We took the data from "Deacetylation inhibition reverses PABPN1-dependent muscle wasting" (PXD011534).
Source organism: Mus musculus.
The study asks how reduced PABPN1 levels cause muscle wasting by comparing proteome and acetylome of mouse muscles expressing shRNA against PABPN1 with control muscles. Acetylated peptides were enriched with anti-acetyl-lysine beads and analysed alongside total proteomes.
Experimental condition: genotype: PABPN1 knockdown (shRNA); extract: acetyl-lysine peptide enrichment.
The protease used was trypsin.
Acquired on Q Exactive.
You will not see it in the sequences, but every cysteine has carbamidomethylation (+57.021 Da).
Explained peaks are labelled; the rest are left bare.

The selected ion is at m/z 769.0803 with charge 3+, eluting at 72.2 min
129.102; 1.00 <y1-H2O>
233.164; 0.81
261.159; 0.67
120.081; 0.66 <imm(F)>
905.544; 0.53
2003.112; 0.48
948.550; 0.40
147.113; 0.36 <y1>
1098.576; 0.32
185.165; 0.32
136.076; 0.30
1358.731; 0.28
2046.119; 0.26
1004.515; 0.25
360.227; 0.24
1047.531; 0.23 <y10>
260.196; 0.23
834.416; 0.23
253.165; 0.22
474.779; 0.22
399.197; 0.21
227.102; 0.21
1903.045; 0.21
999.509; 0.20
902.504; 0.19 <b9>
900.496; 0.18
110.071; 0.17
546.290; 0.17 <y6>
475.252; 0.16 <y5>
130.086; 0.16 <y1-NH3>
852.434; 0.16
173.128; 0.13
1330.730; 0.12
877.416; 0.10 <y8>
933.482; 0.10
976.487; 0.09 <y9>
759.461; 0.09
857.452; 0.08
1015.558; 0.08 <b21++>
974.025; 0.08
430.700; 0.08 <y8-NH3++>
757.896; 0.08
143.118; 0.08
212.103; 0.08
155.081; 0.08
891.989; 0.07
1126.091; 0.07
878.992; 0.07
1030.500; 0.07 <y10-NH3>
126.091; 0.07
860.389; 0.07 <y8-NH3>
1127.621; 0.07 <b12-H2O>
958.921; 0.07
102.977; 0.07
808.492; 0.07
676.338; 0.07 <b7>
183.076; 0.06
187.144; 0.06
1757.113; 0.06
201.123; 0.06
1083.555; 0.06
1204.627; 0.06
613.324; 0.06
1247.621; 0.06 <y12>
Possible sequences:
1. SKFGANAILGVSLAVCK(carb)AGAAEK (30%)
Observed mass: 2304.219 Da